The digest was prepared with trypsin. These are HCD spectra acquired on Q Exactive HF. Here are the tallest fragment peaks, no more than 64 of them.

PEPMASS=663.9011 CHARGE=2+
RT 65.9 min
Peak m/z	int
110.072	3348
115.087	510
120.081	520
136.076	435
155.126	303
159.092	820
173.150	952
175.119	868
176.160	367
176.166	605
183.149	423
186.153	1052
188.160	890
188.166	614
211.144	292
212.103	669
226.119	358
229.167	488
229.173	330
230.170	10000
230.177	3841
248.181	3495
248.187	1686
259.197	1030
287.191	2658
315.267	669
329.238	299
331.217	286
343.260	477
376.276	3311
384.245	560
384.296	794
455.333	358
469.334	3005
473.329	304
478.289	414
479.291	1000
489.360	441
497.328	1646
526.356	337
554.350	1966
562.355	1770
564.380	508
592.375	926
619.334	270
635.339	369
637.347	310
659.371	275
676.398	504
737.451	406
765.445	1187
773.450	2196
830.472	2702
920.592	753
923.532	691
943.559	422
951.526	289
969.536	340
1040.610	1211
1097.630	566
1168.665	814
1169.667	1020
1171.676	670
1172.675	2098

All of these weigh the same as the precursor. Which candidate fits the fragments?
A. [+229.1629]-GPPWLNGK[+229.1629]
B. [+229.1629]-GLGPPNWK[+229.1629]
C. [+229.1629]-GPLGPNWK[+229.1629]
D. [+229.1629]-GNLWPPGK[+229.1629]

Result: C, [+229.1629]-GPLGPNWK[+229.1629]. Matched b and y ions by option: 6 for A, 9 for B, 13 for C and 4 for D.

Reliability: 99%
Fragment assignments: imm W at 159.092 | cleaved tag at 230.170 | a1 at 259.197 | b1 at 287.191 | y1 at 376.276 | b2 at 384.245 | a3 at 469.334 | b3 at 497.328 | a4 at 526.356 | b4 at 554.350 | y2 at 562.355 | y3-17 at 659.371 | y3 at 676.398 | a6 at 737.451 | b6 at 765.445 | y4 at 773.450 | y5 at 830.472 | a7 at 923.532 | y6 at 943.559 | b7 at 951.526 | y7 at 1040.610